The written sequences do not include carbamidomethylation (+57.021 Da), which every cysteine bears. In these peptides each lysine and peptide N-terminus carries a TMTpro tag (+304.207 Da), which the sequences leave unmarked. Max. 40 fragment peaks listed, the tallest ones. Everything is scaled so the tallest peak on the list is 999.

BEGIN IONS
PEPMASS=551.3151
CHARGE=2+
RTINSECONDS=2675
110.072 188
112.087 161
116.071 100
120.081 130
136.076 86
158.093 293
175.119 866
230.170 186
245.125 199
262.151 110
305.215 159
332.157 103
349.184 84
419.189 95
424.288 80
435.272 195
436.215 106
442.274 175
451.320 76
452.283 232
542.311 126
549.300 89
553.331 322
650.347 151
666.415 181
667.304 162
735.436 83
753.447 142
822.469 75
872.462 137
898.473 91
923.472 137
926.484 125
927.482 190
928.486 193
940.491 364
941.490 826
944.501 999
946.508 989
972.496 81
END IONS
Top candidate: FTLSSSR (99%)
Modified residues: only the fixed ones
Theoretical neutral mass: 1100.6151 Da
Mass error: +0.5 ppm
Intensity explained: 42%
Bond coverage: 6 of 6
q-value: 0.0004
Source protein: WD repeat-containing protein 75 (WDR75, Q8IWA0)
Protein's organism: Homo sapiens
Precursor neutral mass: 1100.616 Da
Ion assignments: 175.119 [y1+], 262.151 [y2+], 349.184 [y3+], 436.215 [y4+], 549.300 [y5+], 650.347 [y6+], 452.283 [b1+], 553.331 [b2+], 666.415 [b3+], 753.447 [b4+], 158.093 [y1-NH3+], 245.125 [y2-NH3+], 332.157 [y3-NH3+], 419.189 [y4-NH3+], 735.436 [b4-H2O+], 822.469 [b5-H2O+], 424.288 [a1+], 542.311 [prec-H2O++], 112.087 [Imm-R-NH3], 120.081 [Imm-F], 305.215 [tag ion]

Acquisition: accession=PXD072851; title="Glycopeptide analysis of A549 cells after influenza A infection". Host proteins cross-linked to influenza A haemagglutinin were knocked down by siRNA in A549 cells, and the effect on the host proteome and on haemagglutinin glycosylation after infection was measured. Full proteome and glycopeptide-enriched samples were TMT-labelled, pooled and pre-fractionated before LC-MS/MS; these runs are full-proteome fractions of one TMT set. Proteins were cut into peptides with trypsin. For these spectra the fragmentation method was HCD.